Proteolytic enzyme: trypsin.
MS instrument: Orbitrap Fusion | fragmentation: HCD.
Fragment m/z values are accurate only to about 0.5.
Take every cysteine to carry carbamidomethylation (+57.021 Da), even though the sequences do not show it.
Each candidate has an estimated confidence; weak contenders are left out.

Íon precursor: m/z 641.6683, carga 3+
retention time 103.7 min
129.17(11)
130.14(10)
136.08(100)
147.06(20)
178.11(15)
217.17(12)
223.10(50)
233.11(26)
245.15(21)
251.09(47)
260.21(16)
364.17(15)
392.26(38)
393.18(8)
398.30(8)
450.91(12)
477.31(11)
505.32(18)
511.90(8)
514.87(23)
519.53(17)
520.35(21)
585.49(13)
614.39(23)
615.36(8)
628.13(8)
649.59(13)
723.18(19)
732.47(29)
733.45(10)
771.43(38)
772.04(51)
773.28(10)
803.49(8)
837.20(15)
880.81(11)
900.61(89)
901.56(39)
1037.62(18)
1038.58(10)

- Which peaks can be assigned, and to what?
  147.06 [y1 +K] | 260.21 [y2 +I] | 520.35 [y4 +FL] | 732.47 [y6 +PD] | 803.49 [y7 +A] | 900.61 [y8 +P] | 450.91 [y8 2+] | 1037.62 [y9 +H] | 519.53 [y9 2+] | 649.59 [y11 2+ +FL] | 723.18 [y12 2+ +F] | 771.43 [y13 2+ +P] | 514.87 [y13 3+] | 837.20 [y14 2+ +M] | 880.81 [y15 2+ +S] | 251.09 [b2 +YS] | 129.17 [y1-H2O] | 233.11 [b2-H2O] | 364.17 [b3-H2O] | 223.10 [a2] | 136.08 [imm(Y)] | 733.45 [y6 13C] | 901.56 [y8 13C] | 1038.58 [y9 13C]

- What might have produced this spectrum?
  YSMPFFLHPAPDFLIK 0.99